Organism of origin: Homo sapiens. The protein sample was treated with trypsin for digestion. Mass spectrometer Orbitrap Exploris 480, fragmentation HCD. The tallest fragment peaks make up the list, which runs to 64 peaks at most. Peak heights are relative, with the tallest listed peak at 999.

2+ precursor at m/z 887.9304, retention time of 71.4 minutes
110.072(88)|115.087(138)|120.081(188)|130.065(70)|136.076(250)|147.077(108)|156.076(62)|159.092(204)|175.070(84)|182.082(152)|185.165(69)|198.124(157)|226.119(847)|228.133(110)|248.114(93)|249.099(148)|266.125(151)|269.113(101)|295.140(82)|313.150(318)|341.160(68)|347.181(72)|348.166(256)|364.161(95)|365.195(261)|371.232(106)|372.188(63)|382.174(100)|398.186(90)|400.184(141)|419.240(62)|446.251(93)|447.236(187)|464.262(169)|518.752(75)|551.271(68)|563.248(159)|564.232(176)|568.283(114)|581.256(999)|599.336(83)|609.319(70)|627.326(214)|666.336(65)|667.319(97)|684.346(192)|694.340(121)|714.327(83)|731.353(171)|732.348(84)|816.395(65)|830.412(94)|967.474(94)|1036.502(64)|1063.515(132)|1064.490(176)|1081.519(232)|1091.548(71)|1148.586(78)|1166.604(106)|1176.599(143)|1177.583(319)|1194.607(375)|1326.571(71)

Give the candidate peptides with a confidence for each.
QHVVYGPWNLPQSSY
Match confidence: 99%
Alternatives: none

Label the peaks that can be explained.
182.08: y1
269.11: y2
581.26: y5
694.34: y6
266.13: b2
365.20: b3
464.26: b4
627.33: b5
684.35: b6
967.47: b8
1081.52: b9
1194.61: b10
563.25: y5-H2O
564.23: y5-NH3
248.11: b2-H2O
249.10: b2-NH3
347.18: b3-H2O
348.17: b3-NH3
446.25: b4-H2O
447.24: b4-NH3
609.32: b5-H2O
666.34: b6-H2O
667.32: b6-NH3
1063.52: b9-H2O
1064.49: b9-NH3
1176.60: b10-H2O
1177.58: b10-NH3
1166.60: a10
147.08: int(SS-CO)
175.07: int(SS)
198.12: int(PQ-CO)
226.12: int(PQ)
228.13: int(NL)
295.14: int(PQS-H2O)
313.15: int(PQS)
341.16: int(GPW)
398.19: int(PWN)
400.18: int(PQSS)
110.07: imm(H)
136.08: imm(Y)
159.09: imm(W)

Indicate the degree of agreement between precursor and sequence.
The expected m/z is 887.9310, making the error -0.7 ppm.

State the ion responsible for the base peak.
The annotation at m/z 581.256 is y5, which stands for the last 5 residues (PQSSY), charge 1+.

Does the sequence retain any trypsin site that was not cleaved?
No missed sites.